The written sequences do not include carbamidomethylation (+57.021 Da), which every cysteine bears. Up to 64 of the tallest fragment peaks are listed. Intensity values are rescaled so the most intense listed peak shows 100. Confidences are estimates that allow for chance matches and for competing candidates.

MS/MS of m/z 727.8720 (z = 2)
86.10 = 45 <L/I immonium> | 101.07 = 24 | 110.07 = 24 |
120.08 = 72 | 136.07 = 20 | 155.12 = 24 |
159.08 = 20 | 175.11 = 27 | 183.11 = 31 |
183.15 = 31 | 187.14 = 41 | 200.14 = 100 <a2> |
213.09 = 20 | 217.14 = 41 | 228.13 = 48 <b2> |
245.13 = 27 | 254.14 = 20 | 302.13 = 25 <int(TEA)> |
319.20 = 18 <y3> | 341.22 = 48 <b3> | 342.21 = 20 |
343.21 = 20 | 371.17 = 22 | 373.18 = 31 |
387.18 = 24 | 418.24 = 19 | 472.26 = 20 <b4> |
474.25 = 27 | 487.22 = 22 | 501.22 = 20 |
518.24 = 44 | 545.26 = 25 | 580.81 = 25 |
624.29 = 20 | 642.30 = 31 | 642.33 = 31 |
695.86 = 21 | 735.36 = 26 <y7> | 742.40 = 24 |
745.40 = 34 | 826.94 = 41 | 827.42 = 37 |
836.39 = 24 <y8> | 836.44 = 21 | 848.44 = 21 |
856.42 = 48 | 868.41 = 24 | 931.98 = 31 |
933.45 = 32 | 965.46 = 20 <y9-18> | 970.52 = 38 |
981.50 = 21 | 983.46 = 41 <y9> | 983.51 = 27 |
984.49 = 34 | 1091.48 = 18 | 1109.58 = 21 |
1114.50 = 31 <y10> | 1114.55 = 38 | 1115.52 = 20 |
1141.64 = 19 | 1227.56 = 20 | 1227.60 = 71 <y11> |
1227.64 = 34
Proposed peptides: {"NILMFTGETEATK": "confident"}
Modified residues: none; Theoretical neutral mass: 1453.7123 Da; Intensity explained: 27%; Bonds covered: 6 of 12; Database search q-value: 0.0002; Protein's organism: Homo sapiens; Observed mass: 1453.729 Da; Residues whose order the peaks leave open: N1-I2, G7-E10, A11-K13

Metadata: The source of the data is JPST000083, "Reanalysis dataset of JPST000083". The sample comes from Homo sapiens. Conditions of this sample: strain: 414C2 induced pluripotent stem cell line; material: cells. Proteins were subjected to digestion with trypsin. Instrument = TripleTOF 5600.